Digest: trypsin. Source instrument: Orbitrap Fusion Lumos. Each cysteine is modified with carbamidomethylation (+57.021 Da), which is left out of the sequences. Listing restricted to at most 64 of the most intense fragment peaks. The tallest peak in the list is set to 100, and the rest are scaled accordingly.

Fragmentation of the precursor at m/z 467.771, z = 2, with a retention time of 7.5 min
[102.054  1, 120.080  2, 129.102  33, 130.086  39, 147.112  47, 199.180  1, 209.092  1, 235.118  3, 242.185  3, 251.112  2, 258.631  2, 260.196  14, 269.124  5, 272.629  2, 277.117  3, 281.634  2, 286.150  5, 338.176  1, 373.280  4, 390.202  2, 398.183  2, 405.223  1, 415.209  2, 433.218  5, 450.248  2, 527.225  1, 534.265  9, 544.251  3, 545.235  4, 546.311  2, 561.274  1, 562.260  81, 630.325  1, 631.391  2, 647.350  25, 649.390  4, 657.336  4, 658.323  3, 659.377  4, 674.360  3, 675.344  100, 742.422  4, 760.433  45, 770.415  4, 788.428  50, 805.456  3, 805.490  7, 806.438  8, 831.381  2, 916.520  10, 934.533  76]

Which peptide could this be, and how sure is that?
ERFELLK
Reliability: 99%

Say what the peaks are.
a1 = 102.054, Imm-F = 120.080, y1-H2O = 129.102, y1-NH3 = 130.086, y1 = 147.112, y2-H2O = 242.185, y2 = 260.196, b2-NH3 = 269.124, b4-H2O^2 = 272.629, int(FE) = 277.117, b4^2 = 281.634, b2 = 286.150, b5^2 = 338.176, y3 = 373.280, int(FEL) = 390.202, a3 = 405.223, b3-H2O = 415.209, b3 = 433.218, a4 = 534.265, b4-H2O = 544.251, b4-NH3 = 545.235, b4 = 562.260, a5 = 647.350, y5 = 649.390, b5-H2O = 657.336, b5-NH3 = 658.323, b5 = 675.344, a6 = 760.433, b6-H2O = 770.415, b6 = 788.428, y6 = 805.490, precursor = 934.533

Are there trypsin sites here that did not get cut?
1 altogether: after R2.